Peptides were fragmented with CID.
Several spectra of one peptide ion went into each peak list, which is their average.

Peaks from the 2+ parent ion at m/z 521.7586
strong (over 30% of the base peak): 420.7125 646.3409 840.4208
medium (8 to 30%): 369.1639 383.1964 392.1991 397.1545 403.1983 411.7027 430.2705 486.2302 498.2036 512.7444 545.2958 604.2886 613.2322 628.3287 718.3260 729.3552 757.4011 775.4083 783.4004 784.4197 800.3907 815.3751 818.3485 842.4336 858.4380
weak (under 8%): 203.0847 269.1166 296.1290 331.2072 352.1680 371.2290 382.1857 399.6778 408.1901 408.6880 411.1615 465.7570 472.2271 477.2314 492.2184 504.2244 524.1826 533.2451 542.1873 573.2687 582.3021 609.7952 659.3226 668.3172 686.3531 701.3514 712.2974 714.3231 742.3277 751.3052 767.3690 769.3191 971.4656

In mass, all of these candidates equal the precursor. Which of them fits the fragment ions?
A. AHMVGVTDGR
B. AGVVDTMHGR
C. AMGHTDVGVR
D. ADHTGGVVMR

C, which is AMGHTDVGVR. Match counts for b and y ions: 3 for A, 4 for B, 16 for C and 2 for D.

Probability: 99%
Peak assignments: 203.08 b2; 296.13 int. GHT; 331.21 y3; 369.16 a4; 383.20 y7-H2O²⁺; 392.20 y7²⁺; 397.15 b4; 411.16 int. GHTD; 411.70 y8-H2O²⁺; 420.71 y8²⁺; 430.27 y4; 477.23 y9-H2O²⁺; 486.23 y9²⁺; 498.20 b5; 512.74 prec-H2O²⁺; 545.30 y5; 613.23 b6; 628.33 y6-H2O; 646.34 y6; 712.30 b7; 751.31 b8-H2O; 769.32 b8; 783.40 y7; 840.42 y8; 971.47 y9